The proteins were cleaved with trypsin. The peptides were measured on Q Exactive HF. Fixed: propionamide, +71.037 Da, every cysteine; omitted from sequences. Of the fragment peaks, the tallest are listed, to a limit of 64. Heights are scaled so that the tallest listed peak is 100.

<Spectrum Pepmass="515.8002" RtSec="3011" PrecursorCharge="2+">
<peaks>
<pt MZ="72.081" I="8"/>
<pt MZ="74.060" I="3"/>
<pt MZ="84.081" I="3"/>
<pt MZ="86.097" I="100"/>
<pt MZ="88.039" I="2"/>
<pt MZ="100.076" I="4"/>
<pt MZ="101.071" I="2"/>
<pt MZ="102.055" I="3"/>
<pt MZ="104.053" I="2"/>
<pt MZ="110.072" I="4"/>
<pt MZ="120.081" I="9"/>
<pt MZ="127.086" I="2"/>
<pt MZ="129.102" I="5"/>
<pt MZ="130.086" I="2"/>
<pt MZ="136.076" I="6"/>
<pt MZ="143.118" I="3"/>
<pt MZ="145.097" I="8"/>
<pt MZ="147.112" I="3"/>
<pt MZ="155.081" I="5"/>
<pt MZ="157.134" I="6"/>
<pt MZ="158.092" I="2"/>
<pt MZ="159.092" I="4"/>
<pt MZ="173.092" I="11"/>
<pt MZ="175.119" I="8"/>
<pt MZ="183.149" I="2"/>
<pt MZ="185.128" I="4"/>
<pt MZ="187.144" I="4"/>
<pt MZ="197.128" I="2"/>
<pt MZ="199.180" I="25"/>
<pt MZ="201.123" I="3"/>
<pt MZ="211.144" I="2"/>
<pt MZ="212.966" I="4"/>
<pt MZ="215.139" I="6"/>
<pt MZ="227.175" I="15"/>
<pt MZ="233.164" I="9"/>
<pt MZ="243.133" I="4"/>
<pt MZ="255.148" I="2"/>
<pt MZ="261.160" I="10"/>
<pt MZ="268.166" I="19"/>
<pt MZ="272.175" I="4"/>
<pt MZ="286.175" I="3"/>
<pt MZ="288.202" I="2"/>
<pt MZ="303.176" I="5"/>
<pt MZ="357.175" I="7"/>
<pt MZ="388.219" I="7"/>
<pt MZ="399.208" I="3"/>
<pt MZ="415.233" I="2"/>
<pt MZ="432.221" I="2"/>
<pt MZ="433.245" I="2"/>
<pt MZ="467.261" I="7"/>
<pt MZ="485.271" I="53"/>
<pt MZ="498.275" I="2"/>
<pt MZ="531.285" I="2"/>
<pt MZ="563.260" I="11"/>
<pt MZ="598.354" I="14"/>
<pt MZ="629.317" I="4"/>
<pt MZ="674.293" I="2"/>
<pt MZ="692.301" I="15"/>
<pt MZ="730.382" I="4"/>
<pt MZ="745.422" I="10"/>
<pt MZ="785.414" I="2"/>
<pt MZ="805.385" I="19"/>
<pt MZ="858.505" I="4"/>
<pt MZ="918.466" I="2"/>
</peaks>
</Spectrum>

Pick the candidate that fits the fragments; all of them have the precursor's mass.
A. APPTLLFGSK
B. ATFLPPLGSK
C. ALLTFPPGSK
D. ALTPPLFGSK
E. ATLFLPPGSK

E fits best.

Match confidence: confident, 99%
Fragment matches:
86.097	imm L/I
485.271	y5
268.166	b3-H2O
598.354	y6
173.092	b2
261.160	internal-LF
745.422	y7
233.164	internal-LF-CO
120.081	imm F
145.097	a2
467.261	y5-H2O
388.219	y4
215.139	internal-TL
129.102	y1-H2O
155.081	b2-H2O
187.144	internal-TL-CO
858.505	y8
147.112	y1
84.081	imm K-NH3
286.175	b3
74.060	imm T
130.086	y1-NH3
197.128	internal-TL-H2O
433.245	b4
211.144	internal-LP
183.149	internal-LP-CO
415.233	b4-H2O